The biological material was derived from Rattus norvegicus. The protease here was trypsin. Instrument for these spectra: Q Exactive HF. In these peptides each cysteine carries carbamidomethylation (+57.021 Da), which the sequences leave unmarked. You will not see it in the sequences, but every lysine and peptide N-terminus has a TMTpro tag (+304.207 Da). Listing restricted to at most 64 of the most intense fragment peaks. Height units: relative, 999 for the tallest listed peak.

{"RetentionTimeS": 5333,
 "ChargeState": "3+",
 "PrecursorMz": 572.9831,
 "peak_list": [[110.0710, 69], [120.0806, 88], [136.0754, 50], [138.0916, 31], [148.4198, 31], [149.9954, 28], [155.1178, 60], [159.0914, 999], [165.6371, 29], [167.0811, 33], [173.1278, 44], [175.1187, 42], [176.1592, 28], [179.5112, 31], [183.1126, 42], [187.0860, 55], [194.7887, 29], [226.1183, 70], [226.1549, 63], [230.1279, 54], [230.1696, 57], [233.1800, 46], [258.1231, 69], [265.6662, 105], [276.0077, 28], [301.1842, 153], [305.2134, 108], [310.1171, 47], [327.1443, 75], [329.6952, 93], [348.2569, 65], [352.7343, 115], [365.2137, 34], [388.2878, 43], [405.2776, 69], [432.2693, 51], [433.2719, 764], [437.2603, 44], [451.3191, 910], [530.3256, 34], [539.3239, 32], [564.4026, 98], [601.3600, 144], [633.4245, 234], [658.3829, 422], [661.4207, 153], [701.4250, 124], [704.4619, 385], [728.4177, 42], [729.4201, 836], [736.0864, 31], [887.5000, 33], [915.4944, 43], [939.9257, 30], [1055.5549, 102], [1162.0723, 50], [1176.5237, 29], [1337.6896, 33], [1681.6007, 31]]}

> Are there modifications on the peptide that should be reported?
Yes. Mods: phosphorylation on S8.

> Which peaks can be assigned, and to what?
ion	m/z
y1	451.3191
y2	564.4026
b1	433.2719
b2	530.3256
b3	601.3600
b4	658.3829
b5	729.4201
b6	915.4944
y3-H3PO4	633.4245
y4-H3PO4	704.4619
y4-H3PO4^2+	352.7343
b8-H3PO4	1055.5549
a1	405.2776
a5	701.4250
a6	887.5000
internal-PAG	226.1183
internal-AW-CO	230.1279
internal-AW	258.1231
imm(W)	159.0914
cleaved tag	305.2134

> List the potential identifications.
1) QPAGAWAS[Phospho]IK (almost certain, 99%)

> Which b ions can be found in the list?
b1, b2, b3, b4, b5 and b6.

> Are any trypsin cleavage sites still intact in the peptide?
None.

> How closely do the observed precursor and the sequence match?
The m/z should be 572.9825 in theory, so the error is +1.0 ppm.